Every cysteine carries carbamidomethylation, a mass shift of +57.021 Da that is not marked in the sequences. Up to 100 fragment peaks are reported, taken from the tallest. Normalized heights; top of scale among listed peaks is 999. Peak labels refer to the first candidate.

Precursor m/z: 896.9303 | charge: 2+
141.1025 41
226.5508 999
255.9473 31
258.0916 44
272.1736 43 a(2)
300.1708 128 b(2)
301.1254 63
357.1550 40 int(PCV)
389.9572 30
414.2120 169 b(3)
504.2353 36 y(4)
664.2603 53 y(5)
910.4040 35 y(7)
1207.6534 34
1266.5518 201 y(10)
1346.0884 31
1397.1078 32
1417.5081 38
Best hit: LWNLPCVFVCENNK
Reliability: 90%
Modified residues: only the fixed ones
Chemical formula: C80H121N21O22S2
Calculated mass: 1791.8436 Da
Mass error: +1.3 ppm
Bonds covered: 6 of 13
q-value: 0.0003
Precursor neutral mass: 1791.846 Da
Order not shown by the fragments: L1-W2, P5-V7, F8-V9, E11-K14

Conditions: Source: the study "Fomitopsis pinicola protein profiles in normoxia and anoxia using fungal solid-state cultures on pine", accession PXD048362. Organism of origin: Fomitopsis pinicola. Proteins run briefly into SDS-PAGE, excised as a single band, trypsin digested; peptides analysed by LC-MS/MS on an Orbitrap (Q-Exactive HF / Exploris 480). Cleavage enzyme: trypsin. MS/MS acquired on Orbitrap Exploris 480.